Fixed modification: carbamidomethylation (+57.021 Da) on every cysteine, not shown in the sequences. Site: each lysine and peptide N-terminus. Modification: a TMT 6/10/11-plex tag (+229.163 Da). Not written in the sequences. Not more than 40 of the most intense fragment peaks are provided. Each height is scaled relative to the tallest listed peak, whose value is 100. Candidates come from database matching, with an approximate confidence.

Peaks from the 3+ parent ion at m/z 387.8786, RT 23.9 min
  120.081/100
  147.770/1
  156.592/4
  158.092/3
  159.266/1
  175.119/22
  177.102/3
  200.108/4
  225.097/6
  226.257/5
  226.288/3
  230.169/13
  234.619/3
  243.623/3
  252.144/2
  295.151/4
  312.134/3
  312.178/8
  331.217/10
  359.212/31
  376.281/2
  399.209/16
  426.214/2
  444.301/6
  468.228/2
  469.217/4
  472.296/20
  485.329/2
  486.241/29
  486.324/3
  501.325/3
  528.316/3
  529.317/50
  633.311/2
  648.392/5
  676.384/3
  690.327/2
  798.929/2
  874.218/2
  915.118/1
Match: ELGFSSHR
ID confidence: 99%
Bonds covered: 7 of 7
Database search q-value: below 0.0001
Protein match: RNA cytidine acetyltransferase (NAT10, Q9H0A0)
Residues: 62-69
Observed mass: 1160.614 Da
Order taken from the database: none
Ion assignments:
120.08 → immonium F
156.59 → y2²⁺
158.09 → y1-NH3
175.12 → y1
200.11 → y3²⁺
225.10 → int. SH
230.17 → whole tag
234.62 → y4-H2O²⁺
243.62 → y4²⁺
295.15 → y2-NH3
312.18 → y2
331.22 → a1
359.21 → b1
399.21 → y3
444.30 → a2
468.23 → y4-H2O
469.22 → y4-NH3
472.30 → b2
486.24 → y4
501.33 → a3
529.32 → b3
633.31 → y5
648.39 → a4
676.38 → b4
690.33 → y6

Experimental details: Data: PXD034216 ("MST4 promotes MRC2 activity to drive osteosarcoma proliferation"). The material is from Homo sapiens. Sample conditions: strain: SaOS-2; material: osteosarcoma cells; tmt mix: MST4 overexpression and empty vector control, three replicates each. Digestion of the proteins employed trypsin. The fragmentation method was HCD, and the measurements were made on Orbitrap Fusion.